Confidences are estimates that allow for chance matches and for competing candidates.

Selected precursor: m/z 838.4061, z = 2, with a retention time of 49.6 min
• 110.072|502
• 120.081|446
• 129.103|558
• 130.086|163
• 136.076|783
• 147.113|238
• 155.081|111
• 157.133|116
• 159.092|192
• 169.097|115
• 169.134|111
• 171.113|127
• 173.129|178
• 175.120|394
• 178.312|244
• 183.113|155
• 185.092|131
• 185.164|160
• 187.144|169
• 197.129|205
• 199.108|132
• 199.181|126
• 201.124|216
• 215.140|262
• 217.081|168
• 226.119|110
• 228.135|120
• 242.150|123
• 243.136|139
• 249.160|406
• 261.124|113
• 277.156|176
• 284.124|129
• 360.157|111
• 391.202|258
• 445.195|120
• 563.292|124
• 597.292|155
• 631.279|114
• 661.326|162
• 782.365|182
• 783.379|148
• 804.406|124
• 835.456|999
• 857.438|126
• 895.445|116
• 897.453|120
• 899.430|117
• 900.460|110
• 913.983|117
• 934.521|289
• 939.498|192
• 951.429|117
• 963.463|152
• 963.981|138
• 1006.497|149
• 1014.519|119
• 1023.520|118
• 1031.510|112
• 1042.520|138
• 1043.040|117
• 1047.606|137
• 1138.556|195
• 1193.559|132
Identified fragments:
147.113  y1 +K
597.292  y4 +YTE[+57.0215]
782.365  y6 +GQ
895.445  y7 +L
1023.520  y8 +Q
1138.556  y9 +D
277.156  b2 +YL
391.202  b3 +N
129.103  y1-H2O
130.086  y1-NH3
1006.497  y8-NH3
249.160  a2
120.081  imm(F)
136.076  imm(Y)
Assignment: YLNFDQLGQYTE[+57.0215]K, fair
Observed mass: 1674.798 Da

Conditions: The digest was prepared with trypsin. Acquired on Orbitrap Fusion Lumos with HCD.